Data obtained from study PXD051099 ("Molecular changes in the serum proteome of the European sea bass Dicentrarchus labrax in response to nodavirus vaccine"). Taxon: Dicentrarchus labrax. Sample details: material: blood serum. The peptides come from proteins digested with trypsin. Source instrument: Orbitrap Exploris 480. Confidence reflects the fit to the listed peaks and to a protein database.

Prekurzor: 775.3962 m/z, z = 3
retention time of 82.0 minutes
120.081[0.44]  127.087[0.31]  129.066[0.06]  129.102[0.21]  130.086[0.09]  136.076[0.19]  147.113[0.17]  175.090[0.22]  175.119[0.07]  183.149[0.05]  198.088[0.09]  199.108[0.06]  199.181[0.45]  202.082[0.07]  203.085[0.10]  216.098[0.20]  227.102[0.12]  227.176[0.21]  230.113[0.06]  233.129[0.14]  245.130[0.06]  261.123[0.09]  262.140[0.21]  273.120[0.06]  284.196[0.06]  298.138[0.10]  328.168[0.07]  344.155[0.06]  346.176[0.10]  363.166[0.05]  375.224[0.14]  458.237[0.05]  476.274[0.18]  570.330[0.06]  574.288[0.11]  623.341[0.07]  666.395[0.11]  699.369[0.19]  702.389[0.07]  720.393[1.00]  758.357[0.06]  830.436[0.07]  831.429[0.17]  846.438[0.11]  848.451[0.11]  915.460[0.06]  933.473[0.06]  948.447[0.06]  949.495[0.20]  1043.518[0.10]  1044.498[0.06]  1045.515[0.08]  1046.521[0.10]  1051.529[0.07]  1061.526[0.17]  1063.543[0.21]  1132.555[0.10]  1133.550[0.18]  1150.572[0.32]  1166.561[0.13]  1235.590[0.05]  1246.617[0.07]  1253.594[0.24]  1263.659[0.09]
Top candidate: LLGSQAEFSQLSNTQPFTIDK
Confidence: 0.99
Not ruled out: nothing close
Chemical formula: C103H162N26O35 | Calculated mass: 2323.1696 Da | Species: Dicentrarchus labrax | Neutral mass: 2323.167 Da | Residues the ladder does not order: S4-A6
Interpreted peaks: y(1) at 147.113, y(2) at 262.140, y(3) at 375.224, y(4) at 476.274, y(5) at 623.341, y(6) at 720.393, y(7) at 848.451, y(8) at 949.495, y(9) at 1063.543, y(10) at 1150.572, y(11) at 1263.659, b(2) at 227.176, b(3) at 284.196, b(6) at 570.330, b(7) at 699.369, b(8) at 846.438, b(9) at 933.473, b(10) at 1061.526, y(1)-H2O at 129.102, y(1)-NH3 at 130.086, y(6)-H2O at 702.389, y(7)-H2O at 830.436, y(7)-NH3 at 831.429, y(9)-NH3 at 1046.521, y(10)-H2O at 1132.555, y(10)-NH3 at 1133.550, b(9)-H2O at 915.460, b(10)-H2O at 1043.518, b(10)-NH3 at 1044.498, a(2) at 199.181, int SQ-H2O at 198.088, int SN at 202.082, int SQ at 216.098, int TQ at 230.113, int PF at 245.130, int GSQ at 273.120, int PFT-H2O at 328.168, int NTQ at 344.155, int PFT at 346.176, int FSQ at 363.166, int PFTID at 574.288, F immonium at 120.081